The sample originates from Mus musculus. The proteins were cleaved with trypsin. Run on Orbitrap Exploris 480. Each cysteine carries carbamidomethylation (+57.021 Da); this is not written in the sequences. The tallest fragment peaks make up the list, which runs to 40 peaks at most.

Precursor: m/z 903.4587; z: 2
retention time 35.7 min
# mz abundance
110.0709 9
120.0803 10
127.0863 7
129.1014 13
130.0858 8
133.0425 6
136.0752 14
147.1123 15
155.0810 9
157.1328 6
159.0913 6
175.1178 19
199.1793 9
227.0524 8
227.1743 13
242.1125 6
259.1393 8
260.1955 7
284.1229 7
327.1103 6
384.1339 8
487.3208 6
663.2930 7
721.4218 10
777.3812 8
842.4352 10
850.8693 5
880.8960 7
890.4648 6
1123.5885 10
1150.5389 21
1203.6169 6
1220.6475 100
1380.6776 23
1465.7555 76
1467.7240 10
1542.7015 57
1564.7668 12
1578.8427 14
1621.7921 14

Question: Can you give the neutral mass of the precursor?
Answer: Multiplying (m/z − 1.00728) by 2 gives a neutral mass of 1804.903 Da.

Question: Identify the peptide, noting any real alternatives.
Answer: ALGPSCPSSEVYANLIK
Confidence in the match: 99%
Other candidates: -

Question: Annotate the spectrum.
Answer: 127.0863 (int GP-28), 129.1014 (y1-18), 130.0858 (y1-17), 133.0425 (imm. C(cam)), 136.0752 (imm. Y), 147.1123 (y1), 155.0810 (int GP), 157.1328 (a2), 199.1793 (int LI-28), 227.1743 (int LI), 242.1125 (int GPS), 260.1955 (y2), 487.3208 (y4), 663.2930 (int PSSEVY), 721.4218 (y6), 1123.5885 (y10), 1203.6169 (y11-17), 1220.6475 (y11), 1380.6776 (y12), 1467.7240 (y13), 1564.7668 (y14), 1621.7921 (y15)